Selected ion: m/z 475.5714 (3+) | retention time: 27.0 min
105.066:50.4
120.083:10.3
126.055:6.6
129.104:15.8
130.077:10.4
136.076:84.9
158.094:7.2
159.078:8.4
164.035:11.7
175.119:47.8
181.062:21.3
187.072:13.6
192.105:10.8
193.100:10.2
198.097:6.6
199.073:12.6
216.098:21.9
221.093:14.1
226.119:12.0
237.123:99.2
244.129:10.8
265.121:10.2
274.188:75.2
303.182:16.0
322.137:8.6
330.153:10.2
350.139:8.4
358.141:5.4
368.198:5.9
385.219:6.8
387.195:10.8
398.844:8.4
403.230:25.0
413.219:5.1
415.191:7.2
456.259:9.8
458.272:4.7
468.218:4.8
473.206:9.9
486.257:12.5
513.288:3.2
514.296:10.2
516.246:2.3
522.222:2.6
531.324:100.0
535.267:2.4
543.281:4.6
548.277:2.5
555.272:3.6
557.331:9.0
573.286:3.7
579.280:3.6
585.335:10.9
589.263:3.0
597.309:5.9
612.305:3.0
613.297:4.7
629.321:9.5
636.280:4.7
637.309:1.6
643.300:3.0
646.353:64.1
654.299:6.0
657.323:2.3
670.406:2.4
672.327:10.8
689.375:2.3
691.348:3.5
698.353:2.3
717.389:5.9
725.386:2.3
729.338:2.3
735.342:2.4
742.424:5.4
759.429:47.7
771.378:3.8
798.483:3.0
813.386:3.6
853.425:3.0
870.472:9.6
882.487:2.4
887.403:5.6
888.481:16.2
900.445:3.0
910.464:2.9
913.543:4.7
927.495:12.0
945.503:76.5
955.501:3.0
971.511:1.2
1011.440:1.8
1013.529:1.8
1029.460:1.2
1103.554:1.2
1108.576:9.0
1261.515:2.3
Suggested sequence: SQTYGELDKEVR
Match confidence: confident
PTMs: none | Precursor error: -1.4 ppm | Intensity explained: 60% | Bond coverage: 8 of 11 | Protein: Acyl-CoA synthetases (AMP-forming)/AMP-acid ligases II (Cgl0400, Q8NTA7) | Position in protein: 51-62 | Protein's organism: Corynebacterium glutamicum | Measured neutral mass: 1423.692 Da | Order taken from the database: S1-Q2, T3-Y4, E6-L7
Fragment assignments: 531.324 is y4; 237.123 is int TY-CO; 136.076 is immonium Y; 945.503 is y8; 274.188 is y2; 646.353 is y5; 175.119 is y1; 403.230 is y3; 216.098 is b2; 888.481 is y7; 221.093 is int YG; 187.072 is int GE; 199.073 is b2-NH3; 486.257 is int ELDK; 927.495 is y8-H2O; 244.129 is int DK; 514.296 is y4-NH3; 265.121 is int TY; 870.472 is y7-H2O; 629.321 is y5-NH3; 159.078 is int GE-CO; 158.094 is y1-NH3; 385.219 is y3-H2O

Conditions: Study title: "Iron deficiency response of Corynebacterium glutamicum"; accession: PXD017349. The sample was obtained from Corynebacterium glutamicum ATCC 13032. Conditions of this sample: strain: ATCC 13032; genotype: wild type; material: cells; medium: glucose minimal medium; time: late exponential phase; treatment: regular iron; dose: 36 µM iron. Protease used: trypsin. Spectrometer: TripleTOF 6600.